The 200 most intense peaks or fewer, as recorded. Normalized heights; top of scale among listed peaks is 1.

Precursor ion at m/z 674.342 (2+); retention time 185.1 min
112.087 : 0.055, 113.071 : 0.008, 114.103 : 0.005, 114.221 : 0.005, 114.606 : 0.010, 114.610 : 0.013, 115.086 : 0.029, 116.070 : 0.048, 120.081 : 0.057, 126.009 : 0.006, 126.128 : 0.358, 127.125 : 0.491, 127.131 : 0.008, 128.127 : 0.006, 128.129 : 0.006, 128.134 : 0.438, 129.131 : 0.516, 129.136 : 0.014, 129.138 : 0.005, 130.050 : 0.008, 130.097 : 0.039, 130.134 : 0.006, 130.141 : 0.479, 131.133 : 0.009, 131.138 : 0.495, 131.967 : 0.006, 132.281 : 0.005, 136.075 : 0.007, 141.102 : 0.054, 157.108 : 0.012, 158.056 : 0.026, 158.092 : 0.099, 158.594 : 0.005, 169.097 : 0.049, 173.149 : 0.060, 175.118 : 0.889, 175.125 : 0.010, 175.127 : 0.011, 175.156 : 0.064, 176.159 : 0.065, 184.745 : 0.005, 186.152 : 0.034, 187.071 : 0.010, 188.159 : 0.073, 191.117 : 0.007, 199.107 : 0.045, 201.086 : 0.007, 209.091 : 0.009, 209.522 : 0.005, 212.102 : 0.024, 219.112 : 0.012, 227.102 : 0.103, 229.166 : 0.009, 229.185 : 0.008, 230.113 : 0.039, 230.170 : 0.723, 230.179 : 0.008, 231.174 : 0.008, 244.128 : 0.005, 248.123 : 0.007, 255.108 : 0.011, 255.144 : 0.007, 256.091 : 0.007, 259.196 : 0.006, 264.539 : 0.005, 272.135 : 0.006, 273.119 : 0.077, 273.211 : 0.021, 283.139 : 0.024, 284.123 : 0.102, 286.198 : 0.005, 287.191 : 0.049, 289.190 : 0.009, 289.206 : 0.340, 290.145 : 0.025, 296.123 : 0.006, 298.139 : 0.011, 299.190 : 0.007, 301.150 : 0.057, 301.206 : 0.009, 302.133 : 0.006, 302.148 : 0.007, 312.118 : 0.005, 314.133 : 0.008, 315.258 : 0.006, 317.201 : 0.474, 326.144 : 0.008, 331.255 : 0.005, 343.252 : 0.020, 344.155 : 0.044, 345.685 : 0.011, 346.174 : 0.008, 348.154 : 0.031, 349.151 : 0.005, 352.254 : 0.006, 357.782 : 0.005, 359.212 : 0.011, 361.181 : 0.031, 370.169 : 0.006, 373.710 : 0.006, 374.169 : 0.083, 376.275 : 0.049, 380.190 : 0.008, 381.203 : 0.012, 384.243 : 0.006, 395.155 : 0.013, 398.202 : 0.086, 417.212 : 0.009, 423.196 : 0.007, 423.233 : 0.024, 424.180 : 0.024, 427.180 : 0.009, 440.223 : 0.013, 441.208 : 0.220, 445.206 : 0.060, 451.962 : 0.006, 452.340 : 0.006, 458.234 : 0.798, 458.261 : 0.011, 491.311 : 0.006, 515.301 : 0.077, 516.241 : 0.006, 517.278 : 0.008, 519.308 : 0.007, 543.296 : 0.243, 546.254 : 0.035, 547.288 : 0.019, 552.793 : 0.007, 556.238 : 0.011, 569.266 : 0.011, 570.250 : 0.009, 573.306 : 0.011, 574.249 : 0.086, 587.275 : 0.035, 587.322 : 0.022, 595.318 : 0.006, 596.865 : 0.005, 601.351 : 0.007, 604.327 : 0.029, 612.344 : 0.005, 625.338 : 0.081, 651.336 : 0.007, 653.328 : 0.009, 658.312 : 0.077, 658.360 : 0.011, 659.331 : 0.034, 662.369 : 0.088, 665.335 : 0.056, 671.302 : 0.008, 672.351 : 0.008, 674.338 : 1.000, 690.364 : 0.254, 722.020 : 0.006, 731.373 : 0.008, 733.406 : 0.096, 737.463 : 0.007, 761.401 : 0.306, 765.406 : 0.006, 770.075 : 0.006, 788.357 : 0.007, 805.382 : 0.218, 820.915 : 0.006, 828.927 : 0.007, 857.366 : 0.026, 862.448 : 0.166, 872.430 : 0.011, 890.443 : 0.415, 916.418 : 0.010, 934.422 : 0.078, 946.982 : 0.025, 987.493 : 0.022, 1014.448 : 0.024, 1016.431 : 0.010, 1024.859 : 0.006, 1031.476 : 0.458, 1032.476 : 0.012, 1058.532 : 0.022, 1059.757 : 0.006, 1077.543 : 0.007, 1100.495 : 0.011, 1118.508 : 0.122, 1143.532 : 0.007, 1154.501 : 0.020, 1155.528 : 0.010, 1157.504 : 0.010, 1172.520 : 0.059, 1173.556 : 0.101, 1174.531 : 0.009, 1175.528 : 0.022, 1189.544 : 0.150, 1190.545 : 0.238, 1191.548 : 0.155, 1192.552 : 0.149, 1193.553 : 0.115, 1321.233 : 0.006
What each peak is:
- y1, 175.12
- y2, 290.15
- y3, 361.18
- y4, 458.23
- y5, 587.28
- y6, 658.31
- y7, 805.38
- y8, 934.42
- y9, 1031.48
- y9++, 516.24
- b1, 317.20
- b3, 543.30
- b4, 690.36
- b5, 761.40
- b6, 890.44
- b7, 987.49
- b8, 1058.53
- b9, 1173.56
- y1-H2O, 157.11
- y1-NH3, 158.09
- y2-H2O, 272.14
- y2-NH3, 273.12
- y3-NH3, 344.16
- y4-H2O, 440.22
- y4-NH3, 441.21
- y5-H2O, 569.27
- y5-NH3, 570.25
- y7-NH3, 788.36
- y8-H2O, 916.42
- y9-NH3, 1014.45
- b4-H2O, 672.35
- b6-H2O, 872.43
- a1, 289.21
- a3, 515.30
- a4, 662.37
- a5, 733.41
- a6, 862.45
- prec-H2O++, 665.34
- prec++, 674.34
- internal PA-CO, 141.10
- internal PA, 169.10
- internal AD, 187.07
- internal FA-CO, 191.12
- internal PE-CO, 199.11
- internal AE, 201.09
- internal PE-H2O, 209.09
- internal FA, 219.11
- internal PE, 227.10
- internal PAD, 284.12
- internal AEP, 298.14
- internal EFA, 348.15
- internal PEF, 374.17
- internal PEFA, 445.21
- internal PEFAE, 574.25
- internal PEFAEP, 671.30
- R-NH3 immonium, 112.09
- F immonium, 120.08
- whole tag, 230.17
- reporter, 126.13
- reporter, 127.13
- reporter, 127.13
- reporter, 128.13
- reporter, 128.13
- reporter, 128.13
- reporter, 129.13
- reporter, 129.14
- reporter, 129.14
- reporter, 130.13
- reporter, 130.14
- reporter, 131.13
- reporter, 131.14
- whole tag isotope, 231.17
- y9 isotope, 1032.48
Best hit: [TMT6plex]-SPEFAEPADR, near certain, 99%
Calculated monoisotopic mass: 1346.6669 Da | Intensity explained: 80% | Cleavages seen: 9 of 9 | Organism: Chlamydomonas reinhardtii | Precursor neutral mass: 1346.669 Da | Order taken from the database: none

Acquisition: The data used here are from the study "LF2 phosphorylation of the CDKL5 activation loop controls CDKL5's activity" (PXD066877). The sample was prepared from Chlamydomonas reinhardtii. Experimental condition: method: TMT 6-plex, Q Exactive Plus. Protein digestion was performed with trypsin. Fragmentation = HCD.